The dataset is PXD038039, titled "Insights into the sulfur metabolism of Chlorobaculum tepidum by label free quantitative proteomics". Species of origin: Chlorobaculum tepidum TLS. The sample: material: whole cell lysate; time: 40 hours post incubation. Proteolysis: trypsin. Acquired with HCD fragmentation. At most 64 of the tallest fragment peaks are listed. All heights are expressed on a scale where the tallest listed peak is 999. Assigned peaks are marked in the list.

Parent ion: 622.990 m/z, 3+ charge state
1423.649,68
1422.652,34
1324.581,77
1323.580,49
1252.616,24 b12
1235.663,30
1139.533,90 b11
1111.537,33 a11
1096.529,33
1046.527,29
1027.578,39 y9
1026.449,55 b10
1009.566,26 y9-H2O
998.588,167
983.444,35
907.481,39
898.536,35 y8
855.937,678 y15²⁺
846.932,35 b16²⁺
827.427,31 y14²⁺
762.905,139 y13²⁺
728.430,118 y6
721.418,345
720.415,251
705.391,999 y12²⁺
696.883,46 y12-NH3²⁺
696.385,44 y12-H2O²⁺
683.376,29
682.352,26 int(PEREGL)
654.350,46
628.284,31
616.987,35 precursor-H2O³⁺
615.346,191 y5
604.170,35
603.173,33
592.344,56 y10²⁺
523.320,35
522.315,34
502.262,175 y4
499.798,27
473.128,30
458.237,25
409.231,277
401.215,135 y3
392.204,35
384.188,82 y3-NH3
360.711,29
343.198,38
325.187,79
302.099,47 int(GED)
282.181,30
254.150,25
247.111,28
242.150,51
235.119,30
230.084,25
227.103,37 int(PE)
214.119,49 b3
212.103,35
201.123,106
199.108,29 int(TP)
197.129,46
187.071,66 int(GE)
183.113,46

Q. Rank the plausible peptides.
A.
1) GVGEDPEREGLLLTPER - 99%

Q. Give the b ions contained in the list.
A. b3, b10, b11, b12 and b16.

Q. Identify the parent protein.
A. GTP cyclohydrolase 1 (folE, Q8KEA8), residues 54 to 70.